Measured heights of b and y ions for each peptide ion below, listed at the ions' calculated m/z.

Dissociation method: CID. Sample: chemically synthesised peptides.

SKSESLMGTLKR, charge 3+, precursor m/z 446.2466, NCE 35
175.119 = 20 y1+
216.134 = 120 b2+
259.176 = 10 y4++
287.687 = 30 y5++
303.214 = 60 y2+
353.207 = 70 y6++
409.749 = 30 y7++
416.298 = 40 y3+
432.209 = 20 b4+
453.265 = 50 y8++
517.346 = 110 y4+
519.241 = 30 b5+
561.303 = 1000 y10++
574.367 = 190 y5+
632.325 = 80 b6+
705.408 = 70 y6+
763.365 = 10 b7+
905.524 = 10 y8+

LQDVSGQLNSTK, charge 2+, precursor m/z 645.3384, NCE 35
242.150 = 250 b2+
248.160 = 20 y2+
335.193 = 90 y3+
357.177 = 280 b3+
417.719 = 40 y8++
449.235 = 140 y4+
456.245 = 210 b4+
543.277 = 100 b5+
562.320 = 150 y5+
588.796 = 100 y11++
600.299 = 30 b6+
690.378 = 50 y6+
728.357 = 60 b7+
747.400 = 400 y7+
834.432 = 890 y8+
841.441 = 70 b8+
933.500 = 220 y9+
955.484 = 70 b9+
1042.516 = 30 b10+
1048.527 = 1000 y10+
1143.564 = 20 b11+

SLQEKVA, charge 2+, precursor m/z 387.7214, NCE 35
189.123 = 40 y2+
201.123 = 550 b2+
287.663 = 370 y5++
293.663 = 10 b5++
317.218 = 40 y3+
329.182 = 240 b3+
343.198 = 300 b6++
344.205 = 160 y6++
446.261 = 220 y4+
458.225 = 70 b4+
574.320 = 1000 y5+
586.320 = 100 b5+
685.388 = 360 b6+
687.404 = 10 y6+

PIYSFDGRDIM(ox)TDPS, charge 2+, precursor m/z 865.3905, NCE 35
318.130 = 20 y3+
374.207 = 20 b3+
461.239 = 10 b4+
526.246 = 10 b9++
566.213 = 30 y5+
608.308 = 10 b5+
635.274 = 20 y11++
656.306 = 80 b11++
678.790 = 20 y12++
679.297 = 10 y6+
706.829 = 20 b12++
723.335 = 80 b6+
760.322 = 70 y13++
764.343 = 1000 b13++
812.869 = 50 b14++
936.457 = 30 b8+
1007.446 = 70 y9+
1051.484 = 40 b9+
1122.473 = 40 y10+
1164.568 = 110 b10+
1269.542 = 20 y11+
1311.604 = 60 b11+
1356.574 = 20 y12+
1412.651 = 40 b12+
1519.637 = 20 y13+
1527.678 = 290 b13+

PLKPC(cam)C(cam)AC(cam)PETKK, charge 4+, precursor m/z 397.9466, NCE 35
126.090 = 30 y3+++
147.113 = 110 y1+
169.104 = 10 y4+++
188.631 = 160 y3++
201.455 = 10 y5+++
211.144 = 120 b2+
253.153 = 20 y4++
275.208 = 70 y2+
278.478 = 20 y7+++
298.665 = 20 b5++
301.679 = 460 y5++
331.821 = 40 y8+++
339.239 = 100 b3+
376.255 = 750 y3+
378.680 = 170 b6++
381.694 = 110 y6++
385.165 = 80 y9+++
414.199 = 580 b7++
417.213 = 70 y7++
436.292 = 30 b4+
460.214 = 520 y11+++
481.558 = 190 b12+++
494.214 = 1000 b8++
497.909 = 640 y12+++
505.298 = 200 y4+
542.740 = 30 b9++
577.244 = 30 y9++
596.323 = 30 b5+
602.351 = 640 y5+
607.262 = 130 b10++
625.770 = 690 y10++
657.786 = 20 b11++
689.817 = 10 y11++
756.353 = 10 b6+
762.381 = 20 y6+
827.390 = 30 b7+
987.421 = 20 b8+

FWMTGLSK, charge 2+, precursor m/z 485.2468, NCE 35
234.145 = 10 y2+
334.155 = 480 b2+
404.250 = 40 y4+
465.195 = 40 b3+
505.298 = 130 y5+
566.243 = 20 b4+
636.339 = 1000 y6+
822.418 = 60 y7+
823.381 = 40 b7+

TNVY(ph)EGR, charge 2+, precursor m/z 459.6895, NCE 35
175.119 = 160 y1+
216.098 = 640 b2+
232.140 = 120 y2+
302.610 = 30 y4++
315.166 = 360 b3+
352.144 = 600 y5++
361.183 = 210 y3+
409.166 = 90 y6++
558.196 = 220 b4+
604.213 = 1000 y4+
687.239 = 90 b5+
703.281 = 800 y5+
744.260 = 80 b6+
817.324 = 30 y6+